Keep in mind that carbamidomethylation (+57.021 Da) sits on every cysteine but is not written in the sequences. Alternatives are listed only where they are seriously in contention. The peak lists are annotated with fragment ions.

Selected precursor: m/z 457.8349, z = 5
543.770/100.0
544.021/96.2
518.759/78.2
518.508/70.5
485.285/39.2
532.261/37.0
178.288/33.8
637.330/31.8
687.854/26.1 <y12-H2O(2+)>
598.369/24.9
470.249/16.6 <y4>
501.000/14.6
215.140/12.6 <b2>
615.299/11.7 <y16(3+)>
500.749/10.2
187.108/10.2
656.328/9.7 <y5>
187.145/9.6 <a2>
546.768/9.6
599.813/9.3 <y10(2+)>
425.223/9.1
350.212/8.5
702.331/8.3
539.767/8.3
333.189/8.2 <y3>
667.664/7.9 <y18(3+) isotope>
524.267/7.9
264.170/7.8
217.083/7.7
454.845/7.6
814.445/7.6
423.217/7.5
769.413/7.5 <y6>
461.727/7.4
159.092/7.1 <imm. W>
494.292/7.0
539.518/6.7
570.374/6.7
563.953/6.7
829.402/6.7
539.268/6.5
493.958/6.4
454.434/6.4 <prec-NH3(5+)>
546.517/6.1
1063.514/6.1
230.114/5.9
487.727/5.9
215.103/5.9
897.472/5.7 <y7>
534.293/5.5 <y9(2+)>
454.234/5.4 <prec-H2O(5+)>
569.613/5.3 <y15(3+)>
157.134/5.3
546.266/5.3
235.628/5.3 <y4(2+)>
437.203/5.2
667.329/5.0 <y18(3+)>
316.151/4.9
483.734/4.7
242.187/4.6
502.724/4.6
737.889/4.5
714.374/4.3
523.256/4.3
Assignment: ITAGVHAENGHMAVQLWHTGR
Estimated probability: 99%
Also possible: -
Modifications: none
Formula: C99H153N33O28S
Theoretical neutral mass: 2284.1284 Da
Error: +4.3 ppm
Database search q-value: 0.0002
Taxon: Escherichia coli
Observed mass: 2284.138 Da
Residues whose order the peaks leave open: I1-T2, G4-V5, A7-H11, A13-V14, T19-R21

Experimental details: The sample was prepared from Escherichia coli. Sample conditions: fraction: peptide SEC fraction 9. Digested with trypsin. The spectra come from Orbitrap Fusion Lumos, and fragmentation was by HCD.